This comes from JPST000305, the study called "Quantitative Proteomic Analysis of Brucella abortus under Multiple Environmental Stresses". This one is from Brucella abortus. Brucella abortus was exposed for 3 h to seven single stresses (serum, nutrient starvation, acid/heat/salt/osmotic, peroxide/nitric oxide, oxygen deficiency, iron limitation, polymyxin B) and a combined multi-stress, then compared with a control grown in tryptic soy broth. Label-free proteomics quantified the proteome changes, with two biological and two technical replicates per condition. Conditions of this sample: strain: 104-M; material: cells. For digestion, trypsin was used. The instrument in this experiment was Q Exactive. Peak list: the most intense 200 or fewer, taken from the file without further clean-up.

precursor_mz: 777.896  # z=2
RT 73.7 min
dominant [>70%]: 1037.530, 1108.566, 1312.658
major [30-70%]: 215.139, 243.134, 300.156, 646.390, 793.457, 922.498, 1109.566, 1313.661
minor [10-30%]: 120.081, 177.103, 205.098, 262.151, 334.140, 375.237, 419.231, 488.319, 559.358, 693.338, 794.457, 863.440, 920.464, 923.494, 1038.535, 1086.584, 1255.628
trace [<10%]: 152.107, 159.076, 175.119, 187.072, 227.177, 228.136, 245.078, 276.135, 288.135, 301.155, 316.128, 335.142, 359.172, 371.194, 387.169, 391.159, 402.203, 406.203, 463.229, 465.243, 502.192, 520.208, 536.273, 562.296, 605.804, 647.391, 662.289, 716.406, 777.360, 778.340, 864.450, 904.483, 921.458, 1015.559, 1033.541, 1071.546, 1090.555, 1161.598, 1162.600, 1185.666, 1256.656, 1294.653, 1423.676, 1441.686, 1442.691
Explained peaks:
y1	175.119
y2	262.151
y3	375.237
y4	488.319
y5	559.358
y6	646.390
y7	793.457
y8	922.498
y9	1037.530
y10	1108.566
y11	1255.628
y12	1312.658
y13	1441.686
b2	243.134
b3	300.156
y8-H2O	904.483
y10-H2O	1090.555
y12-H2O	1294.653
y13-H2O	1423.676
a2	215.139
internal-SA	159.076
internal-GF-CO	177.103
internal-EG	187.072
internal-GF	205.098
internal-IL	227.177
internal-DE	245.078
internal-GFA	276.135
internal-EGF-H2O	316.128
internal-EGF	334.140
internal-FSAI	419.231
imm. F	120.081
internal-EGF 13C	335.142
y6 13C	647.391
y7 13C	794.457
y8 13C	923.494
y9 13C	1038.535
y10 13C	1109.566
y12 13C	1313.661
y13 13C	1442.691
Candidate sequences:
1. LEGFADEFSAILSR	99%
Modifications: none
Calculated monoisotopic mass: 1553.7726 Da
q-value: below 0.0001
Protein match: Tol-Pal system protein TolQ (tolQ, Q57BI0)
Order not fixed by the main ion series: none
Probably mixed in: VSNTTGGAAIGAAVGALGGLMVGGSSR, 3+, precursor 777.74. Ions: y4 406.203, y5 463.229, y6 562.296, y7 693.338, y9 863.440, y10 920.464, b13 1071.546